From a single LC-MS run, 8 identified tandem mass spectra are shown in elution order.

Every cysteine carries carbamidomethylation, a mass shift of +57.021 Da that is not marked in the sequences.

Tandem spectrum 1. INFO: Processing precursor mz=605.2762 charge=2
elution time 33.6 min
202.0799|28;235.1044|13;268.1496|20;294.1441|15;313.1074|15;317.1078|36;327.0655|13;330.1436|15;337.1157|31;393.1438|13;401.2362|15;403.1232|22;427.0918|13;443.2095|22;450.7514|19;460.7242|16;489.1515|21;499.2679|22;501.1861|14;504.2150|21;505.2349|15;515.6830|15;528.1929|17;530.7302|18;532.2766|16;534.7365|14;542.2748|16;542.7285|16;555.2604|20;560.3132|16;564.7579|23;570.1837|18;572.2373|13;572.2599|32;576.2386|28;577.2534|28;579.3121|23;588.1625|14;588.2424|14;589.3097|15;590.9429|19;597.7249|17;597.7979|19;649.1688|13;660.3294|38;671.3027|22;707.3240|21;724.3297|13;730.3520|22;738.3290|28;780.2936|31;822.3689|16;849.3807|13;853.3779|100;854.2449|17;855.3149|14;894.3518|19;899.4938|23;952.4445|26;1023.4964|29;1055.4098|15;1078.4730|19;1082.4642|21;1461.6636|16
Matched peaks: 724.3297: y6 | 853.3779: y7 +E | 952.4445: y8 +V | 1023.4964: y9 +A | 671.3027: b7 | 707.3240: y6-NH3
Matches:
1. DAAVENANYSR, probability 0.99
Matched intensity: 16%
Species: Schizosaccharomyces pombe
Residues whose order the peaks leave open: D1-A2, N6-A7, N8-R11

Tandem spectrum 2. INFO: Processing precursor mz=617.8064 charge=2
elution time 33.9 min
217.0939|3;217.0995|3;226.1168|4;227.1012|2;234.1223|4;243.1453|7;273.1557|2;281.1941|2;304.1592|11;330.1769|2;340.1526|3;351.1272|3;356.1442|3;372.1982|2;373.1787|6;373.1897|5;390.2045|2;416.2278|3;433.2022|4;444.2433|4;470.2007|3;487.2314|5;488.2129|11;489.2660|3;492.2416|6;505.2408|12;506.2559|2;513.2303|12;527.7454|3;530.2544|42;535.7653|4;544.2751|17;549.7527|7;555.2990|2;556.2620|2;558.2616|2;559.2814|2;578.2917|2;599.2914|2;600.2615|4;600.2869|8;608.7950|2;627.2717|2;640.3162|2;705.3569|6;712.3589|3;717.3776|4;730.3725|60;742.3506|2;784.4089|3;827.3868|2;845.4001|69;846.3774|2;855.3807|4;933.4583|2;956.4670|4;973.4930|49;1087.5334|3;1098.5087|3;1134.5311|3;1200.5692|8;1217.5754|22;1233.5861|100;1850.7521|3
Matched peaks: 304.1592: y2 +ER | 433.2022: y3 +E | 530.2544: y4 +P | 730.3725: y6 +LS | 845.4001: y7 +D | 973.4930: y8 +K | 1087.5334: y9 +N | 544.2751: y9++ | 505.2408: b4 | 705.3569: b6 +LS | 513.2303: y4-NH3 | 600.2615: y5-NH3 | 712.3589: y6-H2O | 827.3868: y7-H2O | 956.4670: y8-NH3 | 535.7653: y9-NH3++ | 372.1982: b3-H2O | 373.1897: b3-NH3 | 487.2314: b4-H2O | 488.2129: b4-NH3 | 784.4089: b7-H2O | 234.1223: a2 | 608.7950: precursor-H2O++ | 227.1012: int. PE | 243.1453: int. NK | 356.1442: int. PEE | 444.2433: int. KDLS
Matches:
1. FNKDLSPEER, probability 0.99
Matched intensity: 60%
Species: Schizosaccharomyces pombe
Residues whose order the peaks leave open: L5-S6, E9-R10

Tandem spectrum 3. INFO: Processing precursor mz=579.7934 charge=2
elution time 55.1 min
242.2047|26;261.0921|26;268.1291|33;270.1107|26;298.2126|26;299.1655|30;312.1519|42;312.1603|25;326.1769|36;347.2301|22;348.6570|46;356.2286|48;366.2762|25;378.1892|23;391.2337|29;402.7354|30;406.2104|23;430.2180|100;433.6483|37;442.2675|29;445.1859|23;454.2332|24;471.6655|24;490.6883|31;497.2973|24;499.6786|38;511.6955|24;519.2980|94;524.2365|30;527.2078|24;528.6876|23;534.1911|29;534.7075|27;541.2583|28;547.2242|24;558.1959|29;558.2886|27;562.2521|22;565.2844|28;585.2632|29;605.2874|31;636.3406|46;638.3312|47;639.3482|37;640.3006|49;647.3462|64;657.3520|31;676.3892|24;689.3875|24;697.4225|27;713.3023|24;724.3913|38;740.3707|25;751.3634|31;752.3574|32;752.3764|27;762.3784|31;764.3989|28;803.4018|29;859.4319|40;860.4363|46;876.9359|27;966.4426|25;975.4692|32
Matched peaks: 406.2104: y3 +MQK | 519.2980: y4 +L | 647.3462: y5 +Q | 762.3784: y6 +D | 859.4319: y7 +P | 430.2180: y7++ | 640.3006: b6
Matches:
1. IADPDQLMQK, probability 0.99
Matched intensity: 19%
Species: Schizosaccharomyces pombe
Residues whose order the peaks leave open: I1-D3, M8-K10

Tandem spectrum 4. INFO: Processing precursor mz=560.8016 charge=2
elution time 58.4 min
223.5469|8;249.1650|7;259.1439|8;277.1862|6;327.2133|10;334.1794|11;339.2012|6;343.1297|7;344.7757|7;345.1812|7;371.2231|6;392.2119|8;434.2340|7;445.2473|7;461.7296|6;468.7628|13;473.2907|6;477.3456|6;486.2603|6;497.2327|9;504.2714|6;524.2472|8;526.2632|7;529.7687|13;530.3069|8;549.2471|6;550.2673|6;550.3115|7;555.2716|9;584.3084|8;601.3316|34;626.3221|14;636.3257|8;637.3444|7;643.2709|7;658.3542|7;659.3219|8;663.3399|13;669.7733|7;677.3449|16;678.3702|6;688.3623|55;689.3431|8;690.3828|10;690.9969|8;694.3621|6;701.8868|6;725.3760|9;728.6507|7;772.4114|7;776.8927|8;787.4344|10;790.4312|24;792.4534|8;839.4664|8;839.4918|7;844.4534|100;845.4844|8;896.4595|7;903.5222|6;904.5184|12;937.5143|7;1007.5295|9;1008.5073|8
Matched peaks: 504.2714: y4 | 601.3316: y5 +P | 688.3623: y6 +S | 787.4344: y7 +V | 844.4534: y8 +G | 1007.5295: y9 +Y | 334.1794: b3 +LYG | 486.2603: y4-H2O | 584.3084: y5-NH3 | 259.1439: b2-H2O
Matches:
1. LYGVSPESIR, probability 0.99
Matched intensity: 35%
Species: Schizosaccharomyces pombe
Residues whose order the peaks leave open: E7-R10

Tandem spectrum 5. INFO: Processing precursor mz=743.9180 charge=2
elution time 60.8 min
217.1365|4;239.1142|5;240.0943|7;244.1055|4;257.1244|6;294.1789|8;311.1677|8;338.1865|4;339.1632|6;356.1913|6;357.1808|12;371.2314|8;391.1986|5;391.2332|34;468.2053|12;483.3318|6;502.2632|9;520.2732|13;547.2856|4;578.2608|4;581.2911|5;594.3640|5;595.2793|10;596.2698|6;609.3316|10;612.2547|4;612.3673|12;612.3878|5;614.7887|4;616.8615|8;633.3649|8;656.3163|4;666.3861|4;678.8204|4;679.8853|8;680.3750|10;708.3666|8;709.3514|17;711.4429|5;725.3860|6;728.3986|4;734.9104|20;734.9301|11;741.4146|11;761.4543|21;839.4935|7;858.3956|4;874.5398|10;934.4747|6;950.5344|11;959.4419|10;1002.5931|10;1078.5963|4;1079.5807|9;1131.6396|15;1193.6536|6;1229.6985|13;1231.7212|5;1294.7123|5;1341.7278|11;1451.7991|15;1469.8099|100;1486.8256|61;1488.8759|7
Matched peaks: 294.1789: y2 +FK | 391.2332: y3 +P | 520.2732: y4 +E | 633.3649: y5 +L | 761.4543: y6 +K | 874.5398: y7 +L | 1002.5931: y8 +Q | 1131.6396: y9 +E | 679.8853: y11++ +QV | 257.1244: b2 +QQ | 356.1913: b3 +V | 1193.6536: b10 | 502.2632: y4-H2O | 1341.7278: y11-NH3 | 239.1142: b2-H2O | 240.0943: b2-NH3 | 338.1865: b3-H2O | 339.1632: b3-NH3 | 468.2053: b4-NH3 | 595.2793: b5-H2O | 596.2698: b5-NH3 | 708.3666: b6-H2O | 709.3514: b6-NH3 | 950.5344: b8-NH3 | 1078.5963: b9-H2O | 1079.5807: b9-NH3 | 734.9104: precursor-H2O++ | 1486.8256: precursor | 371.2314: int. KLE | 483.3318: int. QLKL
Matches:
1. QQVEQLKLEPFK, probability 0.99
Matched intensity: 53%
Species: Schizosaccharomyces pombe
Residues whose order the peaks leave open: F11-K12

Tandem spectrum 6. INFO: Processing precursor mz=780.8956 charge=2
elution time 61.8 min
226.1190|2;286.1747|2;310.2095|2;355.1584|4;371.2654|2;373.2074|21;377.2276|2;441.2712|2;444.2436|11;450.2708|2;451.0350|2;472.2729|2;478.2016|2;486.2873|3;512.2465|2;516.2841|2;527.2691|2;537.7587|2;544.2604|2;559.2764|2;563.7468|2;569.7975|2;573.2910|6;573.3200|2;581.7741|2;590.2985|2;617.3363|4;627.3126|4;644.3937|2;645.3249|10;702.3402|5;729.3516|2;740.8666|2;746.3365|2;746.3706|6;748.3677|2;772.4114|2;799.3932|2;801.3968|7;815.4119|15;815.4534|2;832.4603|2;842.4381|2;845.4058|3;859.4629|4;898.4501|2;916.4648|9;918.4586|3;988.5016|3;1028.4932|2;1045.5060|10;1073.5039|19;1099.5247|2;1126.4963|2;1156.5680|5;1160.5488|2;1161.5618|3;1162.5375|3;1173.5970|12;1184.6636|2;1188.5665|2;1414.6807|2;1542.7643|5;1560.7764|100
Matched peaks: 373.2074: y3 +PEK | 444.2436: y4 +A | 573.2910: y5 +E | 702.3402: y6 +E | 815.4119: y7 +L | 916.4648: y8 +T | 1045.5060: y9 +E | 1173.5970: y10 +K | 516.2841: b4 | 645.3249: b5 +E | 746.3706: b6 +T | 859.4629: b7 +L | 988.5016: b8 +E | 559.2764: b9++ +E | 1188.5665: b10 +A | 1414.6807: b12 +PE | 898.4501: y8-H2O | 1028.4932: y9-NH3 | 1156.5680: y10-NH3 | 627.3126: b5-H2O | 729.3516: b6-NH3 | 842.4381: b7-NH3 | 1099.5247: b9-H2O | 1560.7764: precursor
Matches:
1. [Gln->pyro-Glu]-QYIKETLEEAPEK, probability 0.99
Matched intensity: 69%
Species: Schizosaccharomyces pombe
Residues whose order the peaks leave open: Q1-I3, P11-E12

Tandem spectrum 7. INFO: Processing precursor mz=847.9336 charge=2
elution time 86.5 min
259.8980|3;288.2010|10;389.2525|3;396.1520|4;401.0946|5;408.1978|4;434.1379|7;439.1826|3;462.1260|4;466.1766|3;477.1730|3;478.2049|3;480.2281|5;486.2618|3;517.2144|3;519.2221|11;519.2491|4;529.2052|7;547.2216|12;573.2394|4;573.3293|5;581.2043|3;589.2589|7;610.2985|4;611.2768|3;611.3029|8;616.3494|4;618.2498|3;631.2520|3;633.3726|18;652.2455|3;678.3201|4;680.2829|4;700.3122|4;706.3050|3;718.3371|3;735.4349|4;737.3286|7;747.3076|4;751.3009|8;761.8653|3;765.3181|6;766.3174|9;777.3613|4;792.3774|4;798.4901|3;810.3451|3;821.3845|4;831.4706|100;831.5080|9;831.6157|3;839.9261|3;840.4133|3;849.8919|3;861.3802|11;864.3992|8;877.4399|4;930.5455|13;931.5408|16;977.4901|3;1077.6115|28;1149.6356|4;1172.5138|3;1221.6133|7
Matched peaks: 288.2010: y2 +IR | 389.2525: y3 +T | 633.3726: y5 +PF | 831.4706: y7 +PT | 930.5455: y8 +V | 1077.6115: y9 +F | 547.2216: b5 | 618.2498: b6 +A | 765.3181: b7 +F | 864.3992: b8 +V | 616.3494: y5-NH3 | 529.2052: b5-H2O | 747.3076: b7-H2O | 519.2221: a5 | 737.3286: a7 | 434.1379: int. ADSC | 466.1766: int. SCAF
Matches:
1. LADSCAFVPTPFTIR, probability 0.99
Matched intensity: 53%
Species: Schizosaccharomyces pombe
Residues whose order the peaks leave open: L1-C5, P9-T10, P11-F12, I14-R15

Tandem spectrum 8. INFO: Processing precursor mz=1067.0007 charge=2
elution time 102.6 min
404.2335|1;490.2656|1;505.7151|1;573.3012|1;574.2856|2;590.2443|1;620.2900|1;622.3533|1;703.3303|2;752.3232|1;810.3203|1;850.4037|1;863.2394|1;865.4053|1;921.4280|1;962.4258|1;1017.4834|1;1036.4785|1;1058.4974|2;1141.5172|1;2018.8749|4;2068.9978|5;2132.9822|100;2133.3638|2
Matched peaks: 490.2656: y5 | 752.3232: y7 +DM[Oxidation] | 865.4053: y8 +L | 1141.5172: y10 +EF | 574.2856: b5 | 703.3303: b6 +E | 850.4037: b7 +F | 921.4280: b8 +A | 573.3012: y6-CH4SO | 2132.9822: precursor
Matches:
1. IPTFDEFAAEFLDM[Oxidation]SNAAK, probability 0.90
Matched intensity: 82%
Species: Schizosaccharomyces pombe
Residues whose order the peaks leave open: I1-D5, E10-F11, D13-M14, S15-K19

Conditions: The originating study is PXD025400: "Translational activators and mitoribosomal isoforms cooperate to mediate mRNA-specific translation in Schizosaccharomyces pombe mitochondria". In terms of species, the sample is from Schizosaccharomyces pombe 927. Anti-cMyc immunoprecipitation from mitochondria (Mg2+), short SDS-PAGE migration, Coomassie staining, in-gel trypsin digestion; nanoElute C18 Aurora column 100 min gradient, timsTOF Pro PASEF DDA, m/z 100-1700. Conditions of this sample: material: mitochondria; extract: anti-cMyc immunoprecipitate. The enzyme used for digestion was trypsin. Spectra were acquired on timsTOF Pro.